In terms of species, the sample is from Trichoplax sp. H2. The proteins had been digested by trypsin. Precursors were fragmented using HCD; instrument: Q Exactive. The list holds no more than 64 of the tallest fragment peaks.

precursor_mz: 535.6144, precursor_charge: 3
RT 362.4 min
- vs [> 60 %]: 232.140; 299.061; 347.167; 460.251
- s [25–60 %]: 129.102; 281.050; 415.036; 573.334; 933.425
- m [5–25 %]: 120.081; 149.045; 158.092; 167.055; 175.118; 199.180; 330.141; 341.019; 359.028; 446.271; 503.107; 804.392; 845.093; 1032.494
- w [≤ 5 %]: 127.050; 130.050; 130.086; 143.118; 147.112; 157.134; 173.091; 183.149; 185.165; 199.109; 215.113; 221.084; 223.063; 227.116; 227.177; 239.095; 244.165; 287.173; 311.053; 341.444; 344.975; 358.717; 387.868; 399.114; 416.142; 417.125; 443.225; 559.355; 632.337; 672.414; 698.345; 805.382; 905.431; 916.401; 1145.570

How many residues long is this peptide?
14 residues long.

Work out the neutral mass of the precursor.
From (m/z − 1.00728) × 3 we get 1603.821 Da.

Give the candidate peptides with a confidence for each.
KFLQDGDEVIIN[Deamidated]GR (high, 99%)

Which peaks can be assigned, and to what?
y1 = 175.12 | y2 = 232.14 | y3 = 347.17 | y4 = 460.25 | y5 = 573.33 | y5²⁺ = 287.17 | y6 = 672.41 | b5 = 632.34 | b7 = 804.39 | b8 = 933.43 | b9 = 1032.49 | b10 = 1145.57 | y1-NH3 = 158.09 | y2-NH3 = 215.11 | y3-NH3 = 330.14 | y4-NH3 = 443.23 | b8-NH3 = 916.40 | a8 = 905.43 | internal II-CO = 199.18 | internal II = 227.18 | internal QDGD = 416.14 | internal DGDE = 417.13 | Imm-F = 120.08

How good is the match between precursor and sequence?
The error is +0.5 ppm relative to the theoretical m/z of 535.6141.

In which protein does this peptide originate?
Fumarylacetoacetase (TRIADDRAFT_49733, B3RHY9, Trichoplax adhaerens), residues 379 to 392.

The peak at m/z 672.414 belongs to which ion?
Assignment for m/z 672.414: y6, i.e. the last 6 residues (VIINGR), charge 1+.